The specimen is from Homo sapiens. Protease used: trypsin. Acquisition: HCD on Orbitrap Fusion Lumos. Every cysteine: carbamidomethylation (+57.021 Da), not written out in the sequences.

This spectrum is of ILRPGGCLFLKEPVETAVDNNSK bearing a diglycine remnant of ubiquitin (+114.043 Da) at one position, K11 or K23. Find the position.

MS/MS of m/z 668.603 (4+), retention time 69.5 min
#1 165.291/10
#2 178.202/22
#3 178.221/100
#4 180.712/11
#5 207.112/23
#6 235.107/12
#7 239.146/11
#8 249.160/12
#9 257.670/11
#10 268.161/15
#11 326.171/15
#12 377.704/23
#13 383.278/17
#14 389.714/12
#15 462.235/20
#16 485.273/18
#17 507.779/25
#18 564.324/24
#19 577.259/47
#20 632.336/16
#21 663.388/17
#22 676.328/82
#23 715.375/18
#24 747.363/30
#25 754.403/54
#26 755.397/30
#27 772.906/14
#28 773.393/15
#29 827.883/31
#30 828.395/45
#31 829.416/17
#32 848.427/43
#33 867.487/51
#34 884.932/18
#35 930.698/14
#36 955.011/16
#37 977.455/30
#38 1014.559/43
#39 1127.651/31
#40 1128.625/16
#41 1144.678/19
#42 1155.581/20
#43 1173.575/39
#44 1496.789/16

Supporting ion data: y5 at 577.259, y6 at 676.328 and y11 at 1173.575. Fit: K11, not K23. Localized to K11: ILRPGGCLFLK(gg)EPVETAVDNNSK.

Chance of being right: 0.99
What each peak is: 462.235 -> y4, 577.259 -> y5, 676.328 -> y6, 747.363 -> y7, 977.455 -> y9, 1173.575 -> y11, 829.416 -> y14++, 383.278 -> b3, 754.403 -> b7, 377.704 -> b7++, 867.487 -> b8, 1014.559 -> b9, 507.779 -> b9++, 1127.651 -> b10, 564.324 -> b10++, 1155.581 -> y11-H2O, 326.171 -> internal EPV, 485.273 -> internal LK(gg)E